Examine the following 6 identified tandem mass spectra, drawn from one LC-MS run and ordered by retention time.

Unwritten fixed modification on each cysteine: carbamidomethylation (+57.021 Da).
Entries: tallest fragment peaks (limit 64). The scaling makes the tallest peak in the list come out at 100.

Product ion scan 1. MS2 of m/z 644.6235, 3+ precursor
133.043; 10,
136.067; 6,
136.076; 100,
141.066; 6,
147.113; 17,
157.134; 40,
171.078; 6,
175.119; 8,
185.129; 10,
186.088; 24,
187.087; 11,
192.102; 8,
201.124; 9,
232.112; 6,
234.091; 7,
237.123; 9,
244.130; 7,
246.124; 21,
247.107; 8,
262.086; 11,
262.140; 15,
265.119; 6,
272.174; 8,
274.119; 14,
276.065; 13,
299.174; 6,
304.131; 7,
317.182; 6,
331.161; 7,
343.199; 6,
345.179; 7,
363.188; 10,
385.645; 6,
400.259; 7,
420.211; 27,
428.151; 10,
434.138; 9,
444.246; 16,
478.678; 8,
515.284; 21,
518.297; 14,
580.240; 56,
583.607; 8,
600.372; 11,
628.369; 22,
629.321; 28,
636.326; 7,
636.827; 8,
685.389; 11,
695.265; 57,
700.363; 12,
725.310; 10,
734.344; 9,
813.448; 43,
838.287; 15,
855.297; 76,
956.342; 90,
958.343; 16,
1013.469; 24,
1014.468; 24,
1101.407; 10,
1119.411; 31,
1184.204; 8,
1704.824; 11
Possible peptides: {"ALKSDIGQYTCDCGTDK": "99%"}
Identified fragments:
147.113: y1
262.140: y2
363.188: y3
420.211: y4
580.240: y5
695.265: y6
855.297: y7
428.151: y7++
956.342: y8
478.678: y8++
1119.411: y9
185.129: b2
400.259: b4
515.284: b5
628.369: b6
685.389: b7
343.199: b7++
813.448: b8
244.130: y2-H2O
345.179: y3-H2O
1101.407: y9-H2O
157.134: a2
600.372: a6
186.088: int. GQ
234.091: int. TC-CO
237.123: int. YT-CO
247.107: int. YT-H2O
262.086: int. TC
265.119: int. YT
276.065: int. CD
299.174: int. IGQ
331.161: int. KSD
434.138: int. DCGT
444.246: int. LKSD
133.043: immonium C(cam)
136.076: immonium Y

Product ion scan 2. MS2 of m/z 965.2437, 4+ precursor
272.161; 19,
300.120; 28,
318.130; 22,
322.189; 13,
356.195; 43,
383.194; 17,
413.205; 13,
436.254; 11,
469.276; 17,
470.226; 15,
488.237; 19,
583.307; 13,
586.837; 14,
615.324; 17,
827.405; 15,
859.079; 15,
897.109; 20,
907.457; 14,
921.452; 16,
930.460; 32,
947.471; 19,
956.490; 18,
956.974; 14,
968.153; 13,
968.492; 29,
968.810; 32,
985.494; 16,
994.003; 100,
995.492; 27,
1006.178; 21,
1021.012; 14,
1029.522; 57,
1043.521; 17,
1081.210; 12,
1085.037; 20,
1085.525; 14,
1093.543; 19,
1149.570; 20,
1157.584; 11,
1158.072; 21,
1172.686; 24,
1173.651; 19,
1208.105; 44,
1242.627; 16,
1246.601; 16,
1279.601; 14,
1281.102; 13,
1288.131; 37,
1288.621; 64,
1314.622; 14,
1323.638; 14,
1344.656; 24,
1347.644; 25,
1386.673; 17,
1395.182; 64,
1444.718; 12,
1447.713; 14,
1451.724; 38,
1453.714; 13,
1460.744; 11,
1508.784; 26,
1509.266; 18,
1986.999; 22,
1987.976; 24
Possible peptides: {"AVTESINQLITLCTQQAPGQKECDNALRELETVK": "90%"}
Identified fragments:
586.837: y10++
1447.713: y12
1986.999: y17
994.003: y17++
1029.522: y18++
1093.543: y19++
1157.584: y20++
1208.105: y21++
1288.131: y22++
859.079: y22+++
1344.656: y23++
1395.182: y24++
930.460: y24+++
1451.724: y25++
968.153: y25+++
272.161: b3
488.237: b5
985.494: y17-NH3++
1021.012: y18-NH3++
1085.037: y19-NH3++
1279.601: y22-NH3++
1386.673: y24-NH3++
383.194: b4-H2O
470.226: b5-H2O
583.307: b6-H2O
300.120: int. TES-H2O
318.130: int. TES
356.195: int. INQ
469.276: int. INQL
968.492: y25+++ M+1

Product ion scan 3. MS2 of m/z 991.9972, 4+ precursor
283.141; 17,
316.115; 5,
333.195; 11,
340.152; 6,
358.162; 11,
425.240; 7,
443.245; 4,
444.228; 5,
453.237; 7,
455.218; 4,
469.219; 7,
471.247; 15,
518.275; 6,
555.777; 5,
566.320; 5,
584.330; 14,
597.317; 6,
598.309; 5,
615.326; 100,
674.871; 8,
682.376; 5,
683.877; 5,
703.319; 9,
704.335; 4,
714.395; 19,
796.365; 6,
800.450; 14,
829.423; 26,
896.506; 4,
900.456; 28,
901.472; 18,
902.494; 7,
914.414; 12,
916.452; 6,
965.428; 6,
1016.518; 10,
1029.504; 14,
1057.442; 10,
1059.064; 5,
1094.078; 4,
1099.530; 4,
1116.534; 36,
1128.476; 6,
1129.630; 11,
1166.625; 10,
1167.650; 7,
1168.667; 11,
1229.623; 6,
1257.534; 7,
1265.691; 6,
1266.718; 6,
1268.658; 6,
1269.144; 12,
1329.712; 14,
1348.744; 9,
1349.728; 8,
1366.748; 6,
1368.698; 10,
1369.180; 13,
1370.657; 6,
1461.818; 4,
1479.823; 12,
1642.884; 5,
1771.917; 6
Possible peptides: {"EVELLKPIEDVTIYEKESASFDAEISEADVPGQWK": "99%"}
Identified fragments:
333.195: y2
518.275: y4
615.326: y5
714.395: y6
829.423: y7
900.456: y8
1029.504: y9
1116.534: y10
1229.623: y11
358.162: b3
471.247: b4
584.330: b5
1166.625: b10
1265.691: b11
1366.748: b12
683.877: b12++
1479.823: b13
1642.884: b14
1771.917: b15
1094.078: b19++
1268.658: b22++
1368.698: b24++
444.228: y3-NH3
598.309: y5-NH3
340.152: b3-H2O
453.237: b4-H2O
566.320: b5-H2O
1348.744: b12-H2O
1349.728: b12-NH3
674.871: b12-H2O++
1461.818: b13-H2O
283.141: int. PGQ
316.115: int. DAE
455.218: int. PIED
469.219: int. PGQW

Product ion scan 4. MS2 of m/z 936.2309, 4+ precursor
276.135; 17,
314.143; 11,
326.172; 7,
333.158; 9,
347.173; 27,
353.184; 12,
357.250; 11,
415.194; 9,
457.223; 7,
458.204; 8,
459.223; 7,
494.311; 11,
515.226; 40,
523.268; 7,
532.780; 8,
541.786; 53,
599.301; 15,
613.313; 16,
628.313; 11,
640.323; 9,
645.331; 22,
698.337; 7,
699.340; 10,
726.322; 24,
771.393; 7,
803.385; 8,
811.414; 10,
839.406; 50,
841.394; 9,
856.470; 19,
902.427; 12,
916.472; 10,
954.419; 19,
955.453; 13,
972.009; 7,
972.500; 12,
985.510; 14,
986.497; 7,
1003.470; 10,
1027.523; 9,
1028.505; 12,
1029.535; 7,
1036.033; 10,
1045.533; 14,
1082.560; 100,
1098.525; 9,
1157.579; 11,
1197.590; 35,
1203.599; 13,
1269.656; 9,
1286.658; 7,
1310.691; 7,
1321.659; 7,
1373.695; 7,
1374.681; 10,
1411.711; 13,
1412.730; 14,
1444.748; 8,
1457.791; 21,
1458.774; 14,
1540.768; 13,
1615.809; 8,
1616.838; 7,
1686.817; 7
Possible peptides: {"QAFQGLASLEQLYLHFNQIETLDPESFQHLPK": "90%"}
Identified fragments:
357.250: y3
494.311: y4
856.470: y7
985.510: y8
1082.560: y9
541.786: y9++
1197.590: y10
599.301: y10++
1310.691: y11
1411.711: y12
1540.768: y13
347.173: b3
645.331: b6
1045.533: b10
1286.658: b12
532.780: y9-H2O++
457.223: b4-H2O
458.204: b4-NH3
515.226: b5-NH3
628.313: b6-NH3
699.340: b7-NH3
1027.523: b10-H2O
1028.505: b10-NH3
1269.656: b12-NH3
972.009: b17-H2O++
972.500: b17-NH3++
1036.033: b18-H2O++
1157.579: b20-NH3++
1321.659: b23-H2O++
1615.809: b28-H2O++
276.135: int. FQ
326.172: int. LDP
333.158: int. FQG
726.322: int. PESFQH

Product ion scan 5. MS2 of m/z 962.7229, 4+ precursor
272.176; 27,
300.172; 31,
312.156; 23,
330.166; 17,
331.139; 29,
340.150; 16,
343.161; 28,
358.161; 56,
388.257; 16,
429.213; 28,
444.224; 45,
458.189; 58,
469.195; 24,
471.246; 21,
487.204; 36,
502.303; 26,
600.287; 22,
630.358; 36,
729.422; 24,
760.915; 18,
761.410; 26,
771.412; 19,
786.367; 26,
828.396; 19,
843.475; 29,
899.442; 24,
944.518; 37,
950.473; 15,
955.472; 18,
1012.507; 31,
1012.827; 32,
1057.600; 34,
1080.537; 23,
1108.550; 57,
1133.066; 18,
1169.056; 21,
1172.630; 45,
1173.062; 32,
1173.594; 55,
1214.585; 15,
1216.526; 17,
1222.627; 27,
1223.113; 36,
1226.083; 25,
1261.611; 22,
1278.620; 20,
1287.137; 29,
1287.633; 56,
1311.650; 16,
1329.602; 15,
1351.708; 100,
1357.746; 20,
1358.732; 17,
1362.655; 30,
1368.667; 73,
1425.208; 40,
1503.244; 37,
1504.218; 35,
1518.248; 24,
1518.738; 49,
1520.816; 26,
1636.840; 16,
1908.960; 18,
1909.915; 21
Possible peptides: {"NVEDIELWLYEVEGHLASDDYGKDLTNVQNLQK": "99%"}
Identified fragments:
388.257: y3
502.303: y4
630.358: y5
729.422: y6
843.475: y7
944.518: y8
1057.600: y9
1172.630: y10
1357.746: y12
1520.816: y13
760.915: y13++
1908.960: y17
1108.550: y20++
1173.062: y21++
1222.627: y22++
1287.137: y23++
1368.667: y24++
1425.208: y25++
950.473: y25+++
1518.248: y26++
1012.507: y26+++
343.161: b3
458.189: b4
1278.620: y23-NH3++
1329.602: b23-H2O++
272.176: int. LW-CO
300.172: int. LW
312.156: int. DLT-H2O
330.166: int. DLT
340.150: int. EDI-H2O
358.161: int. EDI
429.213: int. ELW
471.246: int. DIEL
487.204: int. EDIE
761.410: y13++ M+1
1287.633: y23++ M+1
1518.738: y26++ M+1

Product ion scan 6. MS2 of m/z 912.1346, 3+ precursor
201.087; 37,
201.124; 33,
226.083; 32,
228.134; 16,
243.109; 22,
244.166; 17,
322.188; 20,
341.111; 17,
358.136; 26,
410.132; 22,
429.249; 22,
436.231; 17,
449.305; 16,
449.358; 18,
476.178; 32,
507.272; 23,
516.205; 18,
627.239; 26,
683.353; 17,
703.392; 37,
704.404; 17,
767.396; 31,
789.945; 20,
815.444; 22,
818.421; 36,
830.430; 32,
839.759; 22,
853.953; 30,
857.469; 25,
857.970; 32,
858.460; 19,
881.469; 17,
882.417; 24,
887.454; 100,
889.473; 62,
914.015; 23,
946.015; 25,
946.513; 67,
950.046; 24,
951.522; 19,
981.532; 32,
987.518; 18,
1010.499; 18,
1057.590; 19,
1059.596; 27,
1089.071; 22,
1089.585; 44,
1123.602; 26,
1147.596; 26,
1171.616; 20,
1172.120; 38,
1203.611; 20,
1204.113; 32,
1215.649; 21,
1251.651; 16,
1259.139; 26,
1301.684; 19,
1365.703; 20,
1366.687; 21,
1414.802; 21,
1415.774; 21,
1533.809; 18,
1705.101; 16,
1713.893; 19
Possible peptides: {"SIQNDSQAIAEVLNQLKDM(ox)LANFR": "99%"}
Identified fragments:
322.188: y2
436.231: y3
507.272: y4
767.396: y6
882.417: y7
1010.499: y8
1123.602: y9
1251.651: y10
1365.703: y11
683.353: y11++
853.953: y14++
889.473: y15++
946.015: y16++
981.532: y17++
1089.071: y19++
1203.611: y21++
201.124: b2
703.392: y6-CH4SO
818.421: y7-CH4SO
946.513: y8-CH4SO
1059.596: y9-CH4SO
857.469: y15-CH4SO++
914.015: y16-CH4SO++
1171.616: y21-CH4SO++
1259.139: y22-NH3++
358.136: int. QND
857.970: y15-CH4SO++ M+1
1172.120: y21-CH4SO++ M+1
1204.113: y21++ M+1

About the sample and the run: Material from Sus scrofa domesticus was analysed. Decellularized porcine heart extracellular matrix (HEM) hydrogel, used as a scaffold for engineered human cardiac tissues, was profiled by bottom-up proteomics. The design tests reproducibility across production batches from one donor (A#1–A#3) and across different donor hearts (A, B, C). Proteins were subjected to digestion with trypsin. Instrument: Q Exactive HF (fragmentation by HCD).